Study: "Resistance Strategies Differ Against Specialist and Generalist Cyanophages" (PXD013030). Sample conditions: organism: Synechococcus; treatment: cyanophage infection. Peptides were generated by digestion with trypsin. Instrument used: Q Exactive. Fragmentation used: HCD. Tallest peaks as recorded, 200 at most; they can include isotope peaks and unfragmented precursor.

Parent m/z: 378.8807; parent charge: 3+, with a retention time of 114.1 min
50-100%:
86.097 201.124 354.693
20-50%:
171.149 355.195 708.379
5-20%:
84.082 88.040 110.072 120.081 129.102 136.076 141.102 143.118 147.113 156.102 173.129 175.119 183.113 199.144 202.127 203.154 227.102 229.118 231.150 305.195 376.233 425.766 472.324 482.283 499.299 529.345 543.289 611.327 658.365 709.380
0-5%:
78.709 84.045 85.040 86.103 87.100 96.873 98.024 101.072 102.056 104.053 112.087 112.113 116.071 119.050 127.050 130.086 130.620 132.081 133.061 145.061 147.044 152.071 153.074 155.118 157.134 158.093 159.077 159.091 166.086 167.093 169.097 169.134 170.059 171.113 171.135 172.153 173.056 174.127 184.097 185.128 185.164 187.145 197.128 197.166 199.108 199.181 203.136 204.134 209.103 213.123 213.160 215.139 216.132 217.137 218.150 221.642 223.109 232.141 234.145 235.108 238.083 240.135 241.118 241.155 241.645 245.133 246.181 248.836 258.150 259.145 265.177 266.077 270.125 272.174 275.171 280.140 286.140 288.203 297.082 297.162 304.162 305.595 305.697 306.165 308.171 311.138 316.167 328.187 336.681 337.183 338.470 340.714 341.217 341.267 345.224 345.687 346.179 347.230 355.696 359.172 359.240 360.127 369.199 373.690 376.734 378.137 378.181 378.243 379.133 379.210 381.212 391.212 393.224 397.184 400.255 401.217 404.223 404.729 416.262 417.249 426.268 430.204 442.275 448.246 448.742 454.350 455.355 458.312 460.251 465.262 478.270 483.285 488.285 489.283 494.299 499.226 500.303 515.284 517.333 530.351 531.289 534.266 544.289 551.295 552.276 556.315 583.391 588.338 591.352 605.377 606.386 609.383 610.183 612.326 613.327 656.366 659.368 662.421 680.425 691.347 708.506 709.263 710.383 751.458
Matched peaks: a2 = 201.12 | y5^2 = 354.69 | immonium L/I = 86.10 | y5 = 708.38 | y5^2+i = 355.20 | int(VV-CO) = 171.15 | y1 = 175.12 | b2 = 229.12 | y3 = 482.28 | y5+i = 709.38 | y4 = 611.33 | a2+i = 202.13 | int(PE) = 227.10 | int(VV) = 199.14 | a1 = 88.04 | immonium H = 110.07 | immonium E = 102.06 | int(PE-CO) = 199.11 | y2 = 369.20 | y5^2+2i = 355.70 | immonium E-H2O = 84.05 | immonium R-NH3 = 112.09 | int(VP) = 197.13 | int(IV-CO) = 185.16 | int(IV) = 213.16 | y3+i = 483.29 | immonium L/I+i = 87.10 | y5-H2O^2 = 345.69 | y4+i = 612.33 | int(PEIH(cam)) = 534.27 | b3 = 328.19 | int(VP-CO) = 169.13 | y1-NH3 = 158.09 | y5+2i = 710.38 | int(VV-CO)+i = 172.15 | y3^2 = 241.65 | y5-NH3^2 = 346.18 | y4^2 = 306.17 | y3-NH3 = 465.26 | y4-H2O^2 = 297.16 | y5-NH3 = 691.35 | int(IH(cam)) = 308.17 | y4+2i = 613.33
Best candidate: DIVVPEIH(cam)R (prob. 0.75)
Measured neutral mass: 1133.620 Da